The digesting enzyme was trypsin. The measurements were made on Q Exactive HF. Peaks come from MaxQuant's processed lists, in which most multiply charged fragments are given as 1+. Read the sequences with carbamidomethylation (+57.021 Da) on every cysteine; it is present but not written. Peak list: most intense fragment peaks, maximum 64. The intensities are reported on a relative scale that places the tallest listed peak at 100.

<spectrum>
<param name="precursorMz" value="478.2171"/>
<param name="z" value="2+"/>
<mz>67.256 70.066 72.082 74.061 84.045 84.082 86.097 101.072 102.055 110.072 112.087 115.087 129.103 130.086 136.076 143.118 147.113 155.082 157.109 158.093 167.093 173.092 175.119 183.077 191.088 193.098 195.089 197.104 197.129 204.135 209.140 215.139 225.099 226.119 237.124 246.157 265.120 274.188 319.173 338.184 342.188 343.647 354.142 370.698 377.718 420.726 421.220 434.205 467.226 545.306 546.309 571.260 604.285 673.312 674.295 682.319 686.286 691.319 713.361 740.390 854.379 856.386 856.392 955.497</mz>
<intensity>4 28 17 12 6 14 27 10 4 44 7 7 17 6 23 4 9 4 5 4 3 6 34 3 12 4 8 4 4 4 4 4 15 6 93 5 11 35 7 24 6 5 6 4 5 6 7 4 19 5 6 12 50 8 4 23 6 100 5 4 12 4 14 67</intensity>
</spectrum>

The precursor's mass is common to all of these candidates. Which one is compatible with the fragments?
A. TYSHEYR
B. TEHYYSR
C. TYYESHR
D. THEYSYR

Option A. Count of matched b and y ions: 7 for A, 2 for B, 4 for C and 3 for D.

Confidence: almost certain, 99%
Peak annotations: 175.119 (y1); 338.184 (y2); 467.226 (y3); 604.285 (y4); 691.319 (y5); 854.379 (y6); 265.120 (b2); 157.109 (y1-H2O); 158.093 (y1-NH3); 673.312 (y5-H2O); 674.295 (y5-NH3); 74.061 (a1); 237.124 (a2); 197.104 (internal-SH-CO); 225.099 (internal-SH); 354.142 (internal-SHE); 84.045 (imm(E-H2O)); 102.055 (imm(E)); 110.072 (imm(H)); 112.087 (imm(R-NH3)); 136.076 (imm(Y))